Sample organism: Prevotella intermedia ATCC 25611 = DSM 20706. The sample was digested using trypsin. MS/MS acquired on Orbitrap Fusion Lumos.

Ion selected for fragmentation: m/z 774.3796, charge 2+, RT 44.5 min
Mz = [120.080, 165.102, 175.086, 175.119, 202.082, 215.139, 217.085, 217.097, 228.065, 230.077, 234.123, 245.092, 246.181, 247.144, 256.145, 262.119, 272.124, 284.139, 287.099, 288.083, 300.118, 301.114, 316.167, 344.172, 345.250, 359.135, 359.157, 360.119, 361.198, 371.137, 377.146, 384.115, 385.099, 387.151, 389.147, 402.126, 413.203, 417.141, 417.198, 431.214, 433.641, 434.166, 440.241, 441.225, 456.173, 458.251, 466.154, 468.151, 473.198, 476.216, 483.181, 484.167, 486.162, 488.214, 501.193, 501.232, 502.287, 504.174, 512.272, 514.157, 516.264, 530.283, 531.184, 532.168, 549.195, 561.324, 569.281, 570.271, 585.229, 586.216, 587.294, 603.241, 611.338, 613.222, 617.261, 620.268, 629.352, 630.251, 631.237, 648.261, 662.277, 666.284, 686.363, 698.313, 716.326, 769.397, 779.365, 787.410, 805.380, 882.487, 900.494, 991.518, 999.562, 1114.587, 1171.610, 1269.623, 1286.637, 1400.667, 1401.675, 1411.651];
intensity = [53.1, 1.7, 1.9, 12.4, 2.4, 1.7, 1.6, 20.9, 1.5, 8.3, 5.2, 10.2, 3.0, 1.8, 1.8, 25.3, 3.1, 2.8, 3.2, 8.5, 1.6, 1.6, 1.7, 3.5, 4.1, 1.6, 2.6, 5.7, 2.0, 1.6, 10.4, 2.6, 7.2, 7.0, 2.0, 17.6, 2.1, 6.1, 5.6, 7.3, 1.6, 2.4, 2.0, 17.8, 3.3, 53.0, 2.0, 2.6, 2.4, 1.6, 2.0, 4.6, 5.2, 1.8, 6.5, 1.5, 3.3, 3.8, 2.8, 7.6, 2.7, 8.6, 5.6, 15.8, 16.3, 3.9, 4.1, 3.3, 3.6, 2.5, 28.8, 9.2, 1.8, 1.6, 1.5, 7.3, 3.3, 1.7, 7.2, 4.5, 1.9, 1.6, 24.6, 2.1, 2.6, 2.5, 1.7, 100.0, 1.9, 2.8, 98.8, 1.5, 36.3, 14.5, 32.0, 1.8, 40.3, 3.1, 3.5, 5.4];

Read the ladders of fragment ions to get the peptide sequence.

The precursor's neutral mass is 1546.745 Da, given m/z 774.3796 and charge 2+.

Reading from the C-terminal end, the y series starts at water plus a proton (19.018):
y1 175.119: +156.101 = R
y2 361.198: +186.079 = W
y3 458.251: +97.053 = P
y4 587.294: +129.043 = E
y5 686.363: +99.069 = V
y6 787.410: +101.047 = T
y7 900.494: +113.084 = L/I
y8 999.562: +99.068 = V
y9 1114.587: +115.025 = D
y10 1171.610: +57.023 = G
y11 1286.637: +115.027 = D
Remaining mass between the last y ion and MH+: 261.11 = tentatively F + N, order unknown

From the N-terminus, the b series, with one proton (1.007) as its origin:
b2 262.119: +261.112 = tentatively F + N, order unknown
b3 377.146: +115.027 = D
b4 434.166: +57.020 = G
b5 549.195: +115.029 = D
b6 648.261: +99.066 = V

Sequence with mass gaps: [gap 261.112]DGDVLTVEPWR. Read L as L or I.

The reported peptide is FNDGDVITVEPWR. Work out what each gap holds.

261.112 Da is FN, whose residues add up to 261.111.
Total: 1546.742 Da calculated, 1546.745 Da from the precursor.

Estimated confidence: almost certain
Annotation: {"y6": 787.410, "y7": 900.494, "imm F": 120.080, "y3": 458.251, "y11": 1286.637, "y8": 999.562, "y10": 1171.610, "y4": 587.294, "b2": 262.119, "y5": 686.363, "y3-NH3": 441.225, "internal NDGD": 402.126, "b5": 549.195, "b5-NH3": 532.168, "y9": 1114.587, "y1": 175.119, "b3": 377.146, "b2-NH3": 245.092, "internal DGD": 288.083, "internal ND": 230.077, "a6": 620.268, "b6-NH3": 631.237, "internal DGDV": 387.151, "b4-NH3": 417.141, "b3-NH3": 360.119, "b5-H2O": 531.184, "a2": 234.123, "b6": 648.261, "y4-H2O": 569.281, "y2-NH3": 344.172, "y4-NH3": 570.271, "internal NDG": 287.099, "internal GDV": 272.124, "y7-H2O": 882.487, "internal PW": 284.139, "y6-H2O": 769.397, "b4": 434.166, "internal ND-CO": 202.082, "y3-H2O": 440.241, "y2": 361.198, "internal PW-CO": 256.145, "internal IT": 215.139, "b6-H2O": 630.251, "b3-H2O": 359.135}